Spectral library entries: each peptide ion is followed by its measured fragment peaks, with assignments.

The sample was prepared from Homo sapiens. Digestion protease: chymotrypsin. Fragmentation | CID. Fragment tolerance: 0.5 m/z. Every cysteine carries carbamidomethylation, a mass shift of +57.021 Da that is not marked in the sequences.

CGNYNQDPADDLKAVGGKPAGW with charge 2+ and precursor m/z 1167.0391
430.2 / 121 y(4)
478.3 / 54 b(4)-17
558.3 / 57 y(5)
592.0 / 61
672.3 / 137 y(7)
673.5 / 128
764.1 / 59
768.4 / 79
771.4 / 98 y(8)
817.3 / 51
831.5 / 42
834.3 / 45 b(7)-18
835.3 / 187 b(7)-17
836.3 / 86 b(7)-17 M+1
842.5 / 145 y(9)
852.3 / 253 b(7)
919.8 / 58
920.6 / 58
970.6 / 90 y(10)
1025.2 / 78
1037.5 / 47
1039.7 / 48
1041.1 / 42
1052.4 / 133
1056.7 / 50
1058.4 / 44
1067.6 / 66
1077.5 / 69
1083.6 / 399 y(11)
1085.5 / 57
1087.8 / 42
1089.9 / 82
1092.4 / 45
1104.3 / 53
1128.7 / 86
1134.4 / 46
1135.5 / 136 b(10)
1139.0 / 43
1198.7 / 116 y(12)
1250.5 / 157 b(11)
1283.4 / 50
1295.8 / 54 y(13)-18
1300.7 / 48
1313.7 / 100 y(13)
1327.6 / 46
1363.5 / 82 b(12)
1404.5 / 47
1406.8 / 49
1420.7 / 41
1421.6 / 83
1422.7 / 42
1463.7 / 71
1481.7 / 1000 y(15)
1482.9 / 287 y(15) M+1
1492.7 / 45
1525.0 / 49
1545.6 / 49 b(14)-17
1581.6 / 45
1596.8 / 108 y(16)
1597.7 / 60 y(16) M+1
1635.3 / 48
1644.5 / 70
1661.7 / 266 b(15)
1903.6 / 146
Probability correct: 99%

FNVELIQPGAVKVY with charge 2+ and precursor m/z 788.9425
329.2 / 115
409.3 / 166 y(3)
453.3 / 145
457.3 / 123
508.4 / 140 y(4)
581.4 / 129
603.3 / 236 b(5)
605.5 / 217
606.3 / 125
607.3 / 129
619.5 / 126
639.6 / 118
643.3 / 120
680.4 / 145
681.8 / 199
684.6 / 193
689.7 / 134
698.6 / 935 b(13)^2
699.5 / 376
700.3 / 149
714.3 / 130
716.4 / 757 b(6)
720.3 / 147
723.1 / 135
726.2 / 185
729.2 / 206
733.4 / 1000 y(7)
734.5 / 485 y(7) M+1
758.8 / 159
764.9 / 122
766.3 / 124
767.4 / 222
771.4 / 407
773.5 / 119
775.4 / 198
780.3 / 208
827.4 / 250 b(7)-17
828.4 / 164 b(7)-17 M+1
832.5 / 119
837.8 / 140
844.4 / 640 b(7)
845.6 / 520
861.5 / 497 y(8)
874.2 / 119
921.6 / 145
944.2 / 115
947.3 / 120
959.1 / 125
964.8 / 301
970.5 / 237 a(9)
971.5 / 191
972.5 / 134
974.6 / 218 y(9)
975.6 / 145 y(9) M+1
997.6 / 389
1045.3 / 118
1069.6 / 265 b(10)
1070.5 / 115 b(10) M+1
1087.7 / 131 y(10)
1088.6 / 168
1121.6 / 141
1168.6 / 345 b(11)
1169.7 / 349
1296.7 / 128 b(12)
Probability correct: 99%

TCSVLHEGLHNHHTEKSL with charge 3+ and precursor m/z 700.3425
262.1 / 160 b(2)
331.2 / 71 b(3)-18
347.3 / 87 y(3)
349.0 / 88 b(3)
405.3 / 101
430.1 / 126 b(4)-18
519.3 / 191
535.2 / 111
537.3 / 96
551.9 / 63 y(9)^2
577.5 / 95 y(5)
609.2 / 64
610.0 / 126
613.6 / 72 y(16)^3
621.8 / 121
628.0 / 381 b(16)^3 or y(11)-18^2
637.0 / 116 y(11)^2
638.0 / 61
639.3 / 77
645.0 / 156
647.2 / 65
651.0 / 99
654.5 / 74
656.7 / 405 b(17)^3
657.4 / 141
661.1 / 115
662.9 / 107
664.5 / 170
666.5 / 103
667.2 / 106
668.2 / 75
669.3 / 70
670.4 / 102
673.9 / 77
680.4 / 105 b(6)-18
682.4 / 386
683.3 / 231
686.8 / 61
688.8 / 173
691.9 / 186
693.5 / 83 b(12)^2
694.6 / 133 precursor-18^3
761.2 / 94
761.8 / 107 b(13)^2
770.2 / 263 y(13)^2
771.0 / 75
804.2 / 61
810.6 / 176
817.8 / 83
826.7 / 325 y(14)^2
827.5 / 214
828.4 / 88
866.7 / 83
868.2 / 65
876.3 / 180 y(15)^2
877.1 / 285 b(15)^2
902.3 / 102
910.8 / 232
911.4 / 80
919.8 / 1000 y(16)^2
920.5 / 378
932.6 / 80
941.2 / 267 b(16)^2
941.9 / 162
Probability correct: 99%